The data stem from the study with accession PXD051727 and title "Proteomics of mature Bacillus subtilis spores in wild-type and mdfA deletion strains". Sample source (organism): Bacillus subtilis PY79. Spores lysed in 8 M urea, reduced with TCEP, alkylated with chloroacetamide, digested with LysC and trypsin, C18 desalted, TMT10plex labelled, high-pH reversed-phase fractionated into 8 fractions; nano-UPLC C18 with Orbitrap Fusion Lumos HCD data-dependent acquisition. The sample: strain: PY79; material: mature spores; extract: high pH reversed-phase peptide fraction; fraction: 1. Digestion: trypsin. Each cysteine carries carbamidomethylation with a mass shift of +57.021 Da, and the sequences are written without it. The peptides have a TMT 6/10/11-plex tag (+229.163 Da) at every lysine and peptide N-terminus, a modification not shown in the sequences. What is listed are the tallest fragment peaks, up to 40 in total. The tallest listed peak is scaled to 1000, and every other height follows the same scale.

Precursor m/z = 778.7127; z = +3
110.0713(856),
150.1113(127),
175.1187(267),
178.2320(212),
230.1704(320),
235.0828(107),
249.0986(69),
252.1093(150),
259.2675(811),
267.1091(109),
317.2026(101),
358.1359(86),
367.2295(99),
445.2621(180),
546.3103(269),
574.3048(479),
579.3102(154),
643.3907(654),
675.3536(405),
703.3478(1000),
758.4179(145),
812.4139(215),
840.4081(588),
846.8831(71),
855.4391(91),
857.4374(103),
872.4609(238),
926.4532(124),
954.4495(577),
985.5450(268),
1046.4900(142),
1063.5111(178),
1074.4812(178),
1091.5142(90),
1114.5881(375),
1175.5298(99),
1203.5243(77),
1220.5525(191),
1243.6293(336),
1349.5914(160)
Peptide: SQEEHNHEELNDQLQVR
Est. probability: 0.99
PTMs: only the fixed ones; Calculated mass: 2333.1199 Da; Explained intensity: 82%; Cleavages seen: 13 of 16; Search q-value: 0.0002; From protein: Lysine--tRNA ligase (lysS, P37477); Position in protein: 2-18; Measured neutral mass: 2333.116 Da; Stretches of unproven order: Q13-V16
Peaks accounted for: 110.0713 imm H, 175.1187 y1, 230.1704 intact tag, 249.0986 int. EH-H2O, 252.1093 int. HN, 267.1091 int. EH, 317.2026 b1, 358.1359 int. NDQ, 445.2621 b2, 546.3103 a3, 574.3048 b3, 643.3907 y5, 675.3536 a4, 703.3478 b4, 758.4179 y6, 812.4139 a5, 840.4081 b5, 855.4391 y7-NH3, 872.4609 y7, 926.4532 a6, 954.4495 b6, 985.5450 y8, 1063.5111 a7, 1074.4812 b7-NH3, 1091.5142 b7, 1114.5881 y9, 1203.5243 b8-NH3, 1220.5525 b8, 1243.6293 y10, 1349.5914 b9